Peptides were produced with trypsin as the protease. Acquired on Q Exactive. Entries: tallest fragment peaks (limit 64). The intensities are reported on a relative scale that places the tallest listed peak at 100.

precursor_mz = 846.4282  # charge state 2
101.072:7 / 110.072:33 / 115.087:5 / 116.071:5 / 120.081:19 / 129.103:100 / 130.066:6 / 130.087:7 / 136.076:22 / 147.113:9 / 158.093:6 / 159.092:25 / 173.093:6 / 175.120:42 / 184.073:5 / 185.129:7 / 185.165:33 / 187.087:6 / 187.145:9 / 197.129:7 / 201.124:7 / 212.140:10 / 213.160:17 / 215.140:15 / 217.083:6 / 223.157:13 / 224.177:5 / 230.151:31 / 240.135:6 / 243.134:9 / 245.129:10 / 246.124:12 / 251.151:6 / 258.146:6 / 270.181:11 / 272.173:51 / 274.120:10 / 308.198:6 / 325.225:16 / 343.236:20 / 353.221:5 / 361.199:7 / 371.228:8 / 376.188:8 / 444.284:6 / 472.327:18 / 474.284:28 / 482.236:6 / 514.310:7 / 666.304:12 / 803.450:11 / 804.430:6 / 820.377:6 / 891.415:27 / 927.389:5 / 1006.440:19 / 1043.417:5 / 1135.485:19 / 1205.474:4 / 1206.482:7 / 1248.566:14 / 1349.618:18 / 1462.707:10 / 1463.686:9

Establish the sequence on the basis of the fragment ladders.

The 2+ precursor ion, m/z 846.4282, has neutral mass 1690.842 Da.

y ions: C-terminus first, starting mass water plus a proton (19.018):
y1 175.120: +156.102 = R
y2 361.199: +186.079 = W
y3 474.284: +113.085 = L/I
y ion 820.377: +346.093 = a gap (could be C(+57.02) + W, in either order)
y ion 891.415: +71.038 = A
y ion 1006.440: +115.025 = D
y ion 1135.485: +129.045 = E
y ion 1248.566: +113.081 = L/I
y ion 1349.618: +101.052 = T
y ion 1462.707: +113.089 = L/I
MH+ - last y ion: 229.14 = a gap (could be K + T, in either order)

From a start of one proton (1.007), the b ions read from the N-terminal end:
b2 230.151: +229.144 = a gap (could be K + T, in either order)
b3 343.236: +113.085 = L/I
b4 444.284: +101.048 = T

Partial sequence: [gap 229.144]LTLEDA[gap 346.093]LWR. Read L as L or I.

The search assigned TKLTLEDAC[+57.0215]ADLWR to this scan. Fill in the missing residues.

TK weighs 229.143, for the gap of 229.144.
C[+57.0215]AD weighs 346.095, for the gap of 346.093.
Peptide mass: 1690.835 Da (calculated).

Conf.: firm, 99%
Ions assigned: 158.093: y1-17, 159.092: immonium W, 175.120: y1, 212.140: b2-18, 230.151: b2, 325.225: b3-18, 343.236: b3, 361.199: y2, 444.284: b4, 474.284: y3, 666.304: y11-18^2, 820.377: y6, 891.415: y7, 1006.440: y8, 1135.485: y9, 1248.566: y10, 1349.618: y11, 1462.707: y12